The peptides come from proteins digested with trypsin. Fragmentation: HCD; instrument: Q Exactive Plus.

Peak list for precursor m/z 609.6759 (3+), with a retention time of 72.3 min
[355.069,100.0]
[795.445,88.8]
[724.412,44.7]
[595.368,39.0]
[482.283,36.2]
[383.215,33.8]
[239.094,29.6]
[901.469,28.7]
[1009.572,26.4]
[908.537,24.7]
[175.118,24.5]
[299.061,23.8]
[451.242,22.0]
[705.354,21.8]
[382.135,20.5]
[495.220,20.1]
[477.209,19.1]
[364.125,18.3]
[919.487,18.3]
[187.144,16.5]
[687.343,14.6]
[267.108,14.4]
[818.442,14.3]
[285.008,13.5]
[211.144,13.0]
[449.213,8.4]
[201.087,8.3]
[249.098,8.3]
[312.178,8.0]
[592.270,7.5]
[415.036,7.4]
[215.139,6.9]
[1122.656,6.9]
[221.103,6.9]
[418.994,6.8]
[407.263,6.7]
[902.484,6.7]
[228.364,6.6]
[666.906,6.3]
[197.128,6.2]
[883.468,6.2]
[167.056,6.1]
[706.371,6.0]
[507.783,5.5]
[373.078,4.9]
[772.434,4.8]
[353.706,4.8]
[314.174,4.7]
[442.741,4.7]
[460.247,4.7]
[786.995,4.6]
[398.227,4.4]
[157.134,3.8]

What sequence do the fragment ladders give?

The precursor appears at m/z 609.6759 with charge 3+; its neutral mass is 1826.006 Da.

y ions in order from the C-terminus, measured from water plus a proton (19.018):
y1 175.118: +156.100 = R
y2 312.178: +137.060 = H
y3 383.215: +71.037 = A
y4 482.283: +99.068 = V
y5 595.368: +113.085 = L/I
y6 724.412: +129.044 = E
y7 795.445: +71.033 = A
y8 908.537: +113.092 = L/I
y9 1009.572: +101.035 = T
y10 1122.656: +113.084 = L/I
Mass difference, last y ion to MH+: 704.36 = a gap, not read here

b series from the N-terminal end, starting value H+ (1.007):
b2 267.108: +266.101 = a gap that may be E + H (this step gives no order)
b3 382.135: +115.027 = D
b4 495.220: +113.085 = L/I
b5 592.270: +97.050 = P
b6 705.354: +113.084 = L/I
b7 818.442: +113.088 = L/I
b8 919.487: +101.045 = T

Result: <266.101>DLPLLTLAELVAHR, incomplete where a mass is shown. L = Leu or Ile.

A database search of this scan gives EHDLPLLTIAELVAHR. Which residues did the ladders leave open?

Gap 266.101 -> EH (266.102)
Whole peptide: calculated 1826.005 Da, measured 1826.006.

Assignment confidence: secure
Marked peaks:
795.445: y7
724.412: y6
595.368: y5
482.283: y4
383.215: y3
901.469: b8-H2O
1009.572: y9
908.537: y8
175.118: y1
451.242: b8-H2O²⁺
705.354: b6
382.135: b3
495.220: b4
477.209: b4-H2O
364.125: b3-H2O
919.487: b8
187.144: int. LT-CO
687.343: b6-H2O
267.108: b2
818.442: b7
211.144: int. LP
201.087: int. AE
249.098: b2-H2O
312.178: y2
592.270: b5
215.139: int. LT
1122.656: y10
666.906: y12²⁺
197.128: int. LT-H2O
507.783: b9-H2O²⁺
353.706: y6-H2O²⁺
460.247: b8²⁺
398.227: y7²⁺